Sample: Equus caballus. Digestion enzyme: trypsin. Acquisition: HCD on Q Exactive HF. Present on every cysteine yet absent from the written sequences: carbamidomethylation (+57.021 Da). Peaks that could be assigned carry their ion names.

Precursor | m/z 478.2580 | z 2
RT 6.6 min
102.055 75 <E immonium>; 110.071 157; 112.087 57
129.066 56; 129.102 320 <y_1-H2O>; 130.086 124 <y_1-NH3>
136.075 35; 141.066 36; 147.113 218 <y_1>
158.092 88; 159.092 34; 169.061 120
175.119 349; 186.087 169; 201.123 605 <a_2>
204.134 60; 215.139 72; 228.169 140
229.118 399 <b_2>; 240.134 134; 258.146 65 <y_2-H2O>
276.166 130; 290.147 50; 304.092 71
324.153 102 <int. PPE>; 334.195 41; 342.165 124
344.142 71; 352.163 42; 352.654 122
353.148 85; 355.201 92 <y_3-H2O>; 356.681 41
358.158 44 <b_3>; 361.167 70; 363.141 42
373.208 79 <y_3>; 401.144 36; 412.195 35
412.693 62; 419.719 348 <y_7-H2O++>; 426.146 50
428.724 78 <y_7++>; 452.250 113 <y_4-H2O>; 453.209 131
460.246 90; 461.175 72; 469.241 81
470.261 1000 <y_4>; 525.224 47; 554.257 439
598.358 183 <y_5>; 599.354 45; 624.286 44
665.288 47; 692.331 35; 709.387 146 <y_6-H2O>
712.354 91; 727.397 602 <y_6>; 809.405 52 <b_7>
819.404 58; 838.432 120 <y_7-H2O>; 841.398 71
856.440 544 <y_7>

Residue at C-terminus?
Residue: lysine (K).

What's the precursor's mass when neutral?
Taking the proton mass 1.00728 off the m/z and then multiplying by 2 gives 954.501 Da.

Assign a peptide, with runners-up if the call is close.
1. VEEKPPEK, firm

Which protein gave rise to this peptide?
CKLF like MARVEL transmembrane domain containing 2 (CMTM2, F6TWG9), residues 30 to 37.

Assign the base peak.
You are looking at y_4 at m/z 470.261, which corresponds to the last 4 residues (PPEK), charge 1+.

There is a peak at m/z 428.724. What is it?
The identity of the m/z 428.724 peak is y_7++: the last 7 residues (EEKPPEK), charge 2+.